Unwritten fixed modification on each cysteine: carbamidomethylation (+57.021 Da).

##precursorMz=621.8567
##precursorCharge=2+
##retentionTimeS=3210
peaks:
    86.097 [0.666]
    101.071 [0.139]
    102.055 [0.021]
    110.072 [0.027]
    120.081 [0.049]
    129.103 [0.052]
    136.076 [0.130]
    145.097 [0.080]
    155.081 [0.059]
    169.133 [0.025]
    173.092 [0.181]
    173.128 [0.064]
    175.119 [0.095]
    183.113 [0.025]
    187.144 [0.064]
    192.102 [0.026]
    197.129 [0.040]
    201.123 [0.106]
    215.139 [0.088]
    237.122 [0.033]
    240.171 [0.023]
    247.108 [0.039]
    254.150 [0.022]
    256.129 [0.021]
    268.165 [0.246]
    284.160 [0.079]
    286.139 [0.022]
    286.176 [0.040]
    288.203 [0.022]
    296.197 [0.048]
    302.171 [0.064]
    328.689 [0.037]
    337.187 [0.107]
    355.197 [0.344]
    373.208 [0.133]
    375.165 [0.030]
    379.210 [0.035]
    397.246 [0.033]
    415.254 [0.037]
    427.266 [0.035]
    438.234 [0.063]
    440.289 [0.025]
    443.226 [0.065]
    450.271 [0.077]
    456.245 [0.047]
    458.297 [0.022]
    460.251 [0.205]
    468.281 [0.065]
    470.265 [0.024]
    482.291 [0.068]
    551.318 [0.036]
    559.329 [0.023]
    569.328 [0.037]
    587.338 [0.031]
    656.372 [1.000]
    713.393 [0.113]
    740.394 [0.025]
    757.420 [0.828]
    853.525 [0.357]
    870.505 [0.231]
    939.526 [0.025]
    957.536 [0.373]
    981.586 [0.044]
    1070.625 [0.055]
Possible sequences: {"ATLSITPVPTSR": "99%"}
PTMs: none
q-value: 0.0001
Neutral mass: 1241.699 Da
Identified fragments: 175.119 [y1]; 460.251 [y4]; 656.372 [y6]; 328.689 [y6²⁺]; 757.420 [y7]; 379.210 [y7²⁺]; 870.505 [y8]; 957.536 [y9]; 1070.625 [y10]; 173.092 [b2]; 286.176 [b3]; 373.208 [b4]; 587.338 [b6]; 443.226 [y4-NH3]; 740.394 [y7-NH3]; 939.526 [y9-H2O]; 470.265 [y9-H2O²⁺]; 155.081 [b2-H2O]; 268.165 [b3-H2O]; 355.197 [b4-H2O]; 468.281 [b5-H2O]; 569.328 [b6-H2O]; 145.097 [a2]; 169.133 [int. PV-CO]; 173.128 [int. LS-CO]; 183.113 [int. LS-H2O]; 187.144 [int. TL-CO]; 197.129 [int. PV]; 201.123 [int. LS]; 215.139 [int. TL]; 284.160 [int. TLS-H2O]; 286.139 [int. PTS]; 302.171 [int. TLS]; 415.254 [int. TLSI]; 86.097 [imm L/I]

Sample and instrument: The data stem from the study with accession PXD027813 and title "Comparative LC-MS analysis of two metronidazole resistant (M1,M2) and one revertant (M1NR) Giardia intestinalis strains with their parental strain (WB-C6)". Species of origin: Giardia lamblia ATCC 50803. Proteomic comparison of two UV-mutagenesis-derived, in vitro selected metronidazole-resistant Giardia intestinalis lines (M1, M2) and a spontaneous sensitive revertant (M1NR) with their parental line WB-C6, to find changes underlying metronidazole resistance. Four replicates per line were grown without metronidazole; M1 was also grown with 20 µM metronidazole. Conditions of this sample: material: trophozoite cells; medium: TYI-S-33; strain: WB-C6; genotype: parental, metronidazole sensitive. The proteins had been digested by trypsin. Which instrument and fragmentation? Q Exactive Plus and HCD.